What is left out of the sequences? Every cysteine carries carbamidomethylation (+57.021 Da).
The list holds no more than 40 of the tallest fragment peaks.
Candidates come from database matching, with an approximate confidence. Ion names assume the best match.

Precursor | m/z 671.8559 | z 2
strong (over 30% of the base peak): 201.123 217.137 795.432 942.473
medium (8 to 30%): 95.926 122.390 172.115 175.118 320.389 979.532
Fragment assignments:
y1 +R 175.118
y7 795.432
y8 +M(+15.99) 942.473
b2 +LS 201.123
Assignment: LSVTM(+15.99)GSYSLLR
Conf.: high, 90%
Monoisotopic mass: 1341.6962 Da
Intensity explained: 54%
Bond coverage: 4 of 11
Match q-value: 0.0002
Neutral mass: 1341.697 Da

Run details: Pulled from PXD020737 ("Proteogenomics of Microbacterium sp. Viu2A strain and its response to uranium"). Species of origin: Microbacterium sp. Experimental condition: strain: Viu2A. The peptides come from proteins digested with trypsin. Run on Q Exactive HF.